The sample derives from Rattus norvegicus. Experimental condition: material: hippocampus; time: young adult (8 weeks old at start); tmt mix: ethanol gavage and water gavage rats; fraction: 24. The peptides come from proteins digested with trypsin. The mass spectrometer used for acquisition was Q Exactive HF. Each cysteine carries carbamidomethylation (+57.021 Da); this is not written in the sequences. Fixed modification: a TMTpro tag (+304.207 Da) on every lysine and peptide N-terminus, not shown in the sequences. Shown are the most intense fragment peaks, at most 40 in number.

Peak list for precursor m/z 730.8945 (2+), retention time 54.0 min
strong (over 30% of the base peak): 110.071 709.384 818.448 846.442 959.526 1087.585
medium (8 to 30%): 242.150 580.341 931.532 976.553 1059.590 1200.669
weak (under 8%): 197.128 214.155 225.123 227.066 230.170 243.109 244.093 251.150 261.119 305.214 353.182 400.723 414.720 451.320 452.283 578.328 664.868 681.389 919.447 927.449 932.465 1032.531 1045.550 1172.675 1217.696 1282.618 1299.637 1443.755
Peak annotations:
261.12: y2
452.28: b1
580.34: b2
709.38: b3
846.44: b4
959.53: b5
1087.59: b6
1200.67: b7
664.87: b8²⁺
243.11: y2-H2O
244.09: y2-NH3
414.72: b4-H2O²⁺
681.39: a3
818.45: a4
931.53: a5
1059.59: a6
1172.68: a7
214.16: int. LQ-CO
242.15: int. LQ
251.15: int. HL
110.07: Imm-H
305.21: tag ion
Proposed sequence: FQEHLQLQN
ID confidence: 99%
Mods: only the fixed ones
Molecular formula: C59[13C]7H102N16[15N]2O19
Calculated monoisotopic mass: 1459.7744 Da
Mass error: +0.0 ppm
Matched intensity: 87%
Bonds covered: 8 of 8
Protein: Clathrin heavy chain 1 (Cltc, P11442)
Position in protein: 9-17
Species: Rattus norvegicus
Observed mass: 1459.774 Da
Order not fixed by the main ion series: none